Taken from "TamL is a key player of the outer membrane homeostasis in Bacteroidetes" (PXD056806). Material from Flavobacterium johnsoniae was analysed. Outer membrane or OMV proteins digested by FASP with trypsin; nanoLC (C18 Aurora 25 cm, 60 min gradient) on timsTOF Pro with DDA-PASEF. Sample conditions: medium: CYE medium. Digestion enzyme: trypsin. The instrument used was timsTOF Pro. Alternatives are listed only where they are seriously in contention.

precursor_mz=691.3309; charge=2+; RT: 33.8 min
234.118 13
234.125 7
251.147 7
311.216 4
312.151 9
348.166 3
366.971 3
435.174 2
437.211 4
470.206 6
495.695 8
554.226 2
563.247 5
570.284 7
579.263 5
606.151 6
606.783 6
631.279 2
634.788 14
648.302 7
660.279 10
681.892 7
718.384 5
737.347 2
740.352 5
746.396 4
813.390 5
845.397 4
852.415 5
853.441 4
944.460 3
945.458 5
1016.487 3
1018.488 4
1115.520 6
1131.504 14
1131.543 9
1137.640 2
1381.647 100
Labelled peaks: 470.206 -> y3 +C(cam)YK, 945.458 -> y8, 1016.487 -> y9 +A, 1131.504 -> y10 +D, 634.788 -> y11²⁺ +H, 251.147 -> b2 +IH, 437.211 -> b4 +DA, 813.390 -> b8, 348.166 -> b3-H2O, 648.302 -> b7-H2O, 1381.647 -> prec
Peptide call: IHDATAGFVC(cam)YK (prob. 0.99)
Modifications: carbamidomethylation on C10
Molecular formula: C62H92N16O18S
Calculated mass: 1380.6496 Da
Explained intensity: 53%
Backbone bonds with an ion: 6 of 11
Observed mass: 1380.647 Da